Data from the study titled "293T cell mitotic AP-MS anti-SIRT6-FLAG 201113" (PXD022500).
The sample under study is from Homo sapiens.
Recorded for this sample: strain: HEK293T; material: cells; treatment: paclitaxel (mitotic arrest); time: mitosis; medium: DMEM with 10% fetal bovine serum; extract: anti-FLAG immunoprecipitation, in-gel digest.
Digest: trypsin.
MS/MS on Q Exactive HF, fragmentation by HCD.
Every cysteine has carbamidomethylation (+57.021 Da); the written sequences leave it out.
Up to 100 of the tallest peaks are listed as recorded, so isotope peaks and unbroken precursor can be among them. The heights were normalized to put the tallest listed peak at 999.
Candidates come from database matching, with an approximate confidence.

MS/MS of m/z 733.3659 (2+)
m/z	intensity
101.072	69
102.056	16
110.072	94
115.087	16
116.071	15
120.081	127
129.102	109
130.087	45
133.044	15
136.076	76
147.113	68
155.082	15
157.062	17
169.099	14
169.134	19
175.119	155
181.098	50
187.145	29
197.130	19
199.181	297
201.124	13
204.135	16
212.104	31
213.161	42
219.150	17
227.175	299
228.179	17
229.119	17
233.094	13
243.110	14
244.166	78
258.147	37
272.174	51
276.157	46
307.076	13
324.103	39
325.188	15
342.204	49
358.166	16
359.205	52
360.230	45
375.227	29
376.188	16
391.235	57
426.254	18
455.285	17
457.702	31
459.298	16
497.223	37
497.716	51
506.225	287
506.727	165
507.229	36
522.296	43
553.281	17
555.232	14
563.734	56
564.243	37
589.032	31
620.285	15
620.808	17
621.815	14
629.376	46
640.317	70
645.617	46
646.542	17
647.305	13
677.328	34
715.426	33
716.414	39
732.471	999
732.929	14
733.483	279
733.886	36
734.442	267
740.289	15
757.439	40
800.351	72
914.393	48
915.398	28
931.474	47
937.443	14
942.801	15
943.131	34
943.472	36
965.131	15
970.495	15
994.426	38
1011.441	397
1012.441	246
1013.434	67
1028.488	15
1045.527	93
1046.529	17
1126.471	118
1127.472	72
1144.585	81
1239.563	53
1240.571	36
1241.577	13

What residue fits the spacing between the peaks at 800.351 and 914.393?
The residue matching the gap of 114.042 is asparagine (N), residue mass 114.043.

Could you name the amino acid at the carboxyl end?
It is arginine (R).

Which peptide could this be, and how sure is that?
{"LLIDPNCSGHSPR": "99%"}

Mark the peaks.
175.119	y1 +R
272.174	y2 +P
359.205	y3 +S
553.281	y5 +GH
640.317	y6 +S
800.351	y7 +C
914.393	y8 +N
457.702	y8^2
1011.441	y9 +P
506.225	y9^2
1126.471	y10 +D
563.734	y10^2
1239.563	y11 +I
620.285	y11^2
227.175	b2 +LL
455.285	b4 +ID
994.426	y9-17
497.223	y9-18^2
497.716	y9-17^2
555.232	y10-17^2
199.181	a2
201.124	int ID-28
212.104	int PN
229.119	int ID
342.204	int LID
110.072	imm H
133.044	imm C(cam)
228.179	b2+i
506.727	y9^2+i
507.229	y9^2+2i
915.398	y8+i
1012.441	y9+i
1127.472	y10+i
1240.571	y11+i
1241.577	y11+2i

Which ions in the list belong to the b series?
b2 and b4.